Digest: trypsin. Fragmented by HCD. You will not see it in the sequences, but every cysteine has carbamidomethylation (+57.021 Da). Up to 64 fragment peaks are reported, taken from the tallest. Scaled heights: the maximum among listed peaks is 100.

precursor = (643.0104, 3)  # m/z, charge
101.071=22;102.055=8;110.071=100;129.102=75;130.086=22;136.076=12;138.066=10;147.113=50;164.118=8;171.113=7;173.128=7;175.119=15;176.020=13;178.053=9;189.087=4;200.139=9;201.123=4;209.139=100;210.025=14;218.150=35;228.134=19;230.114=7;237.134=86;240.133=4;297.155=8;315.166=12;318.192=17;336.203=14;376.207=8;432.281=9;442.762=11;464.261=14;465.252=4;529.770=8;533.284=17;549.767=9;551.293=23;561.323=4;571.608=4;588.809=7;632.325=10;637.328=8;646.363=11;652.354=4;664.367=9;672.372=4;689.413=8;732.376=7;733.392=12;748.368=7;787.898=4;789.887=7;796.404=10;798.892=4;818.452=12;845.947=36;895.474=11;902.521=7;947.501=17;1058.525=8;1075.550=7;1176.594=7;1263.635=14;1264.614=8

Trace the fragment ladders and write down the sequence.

The precursor appears at m/z 643.0104 with charge 3+; its neutral mass is 1926.009 Da.

y series from the C-terminal end, starting value H2O + H+ (19.018):
y1 147.113: +128.095 = K
y2 218.150: +71.037 = A
y4 432.281: +214.131 = a gap consistent with L/I + T
y5 561.323: +129.042 = E
y6 689.413: +128.090 = K
y7 818.452: +129.039 = E
y8 947.501: +129.049 = a gap consistent with E
y9 1075.550: +128.049 = Q
y10 1176.594: +101.044 = T
y11 1263.635: +87.041 = S
Interval from the last y ion to the full peptide (MH+): 663.38 = a stretch of undetermined residues

b ions read from the N-terminal end; the starting point is a proton (1.007):
b2 237.134: +236.127 = a gap consistent with H + V
b3 336.203: +99.069 = V
b4 464.261: +128.058 = Q
b5 551.293: +87.032 = S
b6 664.367: +113.074 = L/I

So far the sequence reads {236.127}VQSLSTQ{129.049}EKE{214.131}AK, with masses in place of the unread parts. Any L could be I.

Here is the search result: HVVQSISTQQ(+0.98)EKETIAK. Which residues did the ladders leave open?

236.127 = HV (calculated 236.127)
129.049 = Q(+0.98) (calculated 129.043)
214.131 = TI (calculated 214.132)
Peptide mass: 1926.006 Da (calculated).

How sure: high
Labelled peaks:
- 209.139: a2
- 110.071: H immonium
- 237.134: b2
- 129.102: y1-18
- 147.113: y1
- 845.947: y15^2+
- 218.150: y2
- 551.293: b5
- 130.086: y1-17
- 101.071: Q immonium
- 228.134: internal VQ
- 318.192: b3-18
- 533.284: b5-18
- 947.501: y8
- 464.261: b4
- 1263.635: y11
- 336.203: b3
- 315.166: internal VQS
- 818.452: y7
- 733.392: b7-18
- 895.474: y16^2+
- 646.363: b6-18
- 796.404: y14^2+
- 632.325: y11^2+
- 200.139: y2-18
- 432.281: y4
- 664.367: b6
- 1058.525: y9-17
- 297.155: internal VQS-18
- 102.055: E immonium
- 376.207: b7^2+
- 689.413: y6
- 529.770: y9-17^2+
- 637.328: precursor-17^3+
- 748.368: b13^2+
- 230.114: internal TQ
- 1176.594: y10
- 732.376: y13^2+
- 588.809: y10^2+
- 1075.550: y9
- 789.887: b14-18^2+
- 787.898: y14-17^2+
- 465.252: y8-18^2+
- 189.087: internal ST
- 201.123: y2-17
- 798.892: b14^2+
- 561.323: y5